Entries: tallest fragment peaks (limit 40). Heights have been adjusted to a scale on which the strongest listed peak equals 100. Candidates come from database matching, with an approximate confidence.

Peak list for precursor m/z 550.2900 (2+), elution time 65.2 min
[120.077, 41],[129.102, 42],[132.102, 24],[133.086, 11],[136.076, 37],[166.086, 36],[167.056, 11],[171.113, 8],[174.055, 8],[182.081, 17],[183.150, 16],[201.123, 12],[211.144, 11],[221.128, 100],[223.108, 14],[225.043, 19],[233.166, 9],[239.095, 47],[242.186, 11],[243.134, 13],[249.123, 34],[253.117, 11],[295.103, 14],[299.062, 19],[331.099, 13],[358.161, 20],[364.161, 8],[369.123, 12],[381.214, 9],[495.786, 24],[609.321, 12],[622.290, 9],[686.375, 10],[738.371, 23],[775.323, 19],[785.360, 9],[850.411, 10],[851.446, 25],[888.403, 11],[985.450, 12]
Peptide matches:
1. TFLEDLKSF, 99%
Mods: none | Monoisotopic mass: 1098.5597 Da | Share of listed intensity explained: 34% | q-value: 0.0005 | Residues the ladder does not order: T1-F2, D5-L6
Fragment assignments:
[120.077, 41] (?),[129.102, 42] (?),[132.102, 24] (?),[133.086, 11] (?),[136.076, 37] (?),[166.086, 36] (y1),[167.056, 11] (?),[171.113, 8] (?),[174.055, 8] (?),[182.081, 17] (?),[183.150, 16] (?),[201.123, 12] (?),[211.144, 11] (?),[221.128, 100] (a2),[223.108, 14] (?),[225.043, 19] (?),[233.166, 9] (?),[239.095, 47] (?),[242.186, 11] (?),[243.134, 13] (?),[249.123, 34] (b2),[253.117, 11] (y2),[295.103, 14] (?),[299.062, 19] (?),[331.099, 13] (?),[358.161, 20] (int. LED),[364.161, 8] (?),[369.123, 12] (?),[381.214, 9] (y3),[495.786, 24] (?),[609.321, 12] (y5),[622.290, 9] (?),[686.375, 10] (?),[738.371, 23] (y6),[775.323, 19] (?),[785.360, 9] (?),[850.411, 10] (?),[851.446, 25] (y7),[888.403, 11] (?),[985.450, 12] (?)

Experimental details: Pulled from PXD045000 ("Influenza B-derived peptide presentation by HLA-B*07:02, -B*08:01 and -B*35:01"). The sample under study is from Homo sapiens. Experimental condition: strain: C1R.B*35:01; material: B-lymphoblastoid cells; genotype: transfected with HLA-B*35:01; treatment: uninfected; extract: HLA class I peptides immunopurified with W6/32 antibody; fraction: pool 7. No protease was added before measurement. Data acquired on Q Exactive.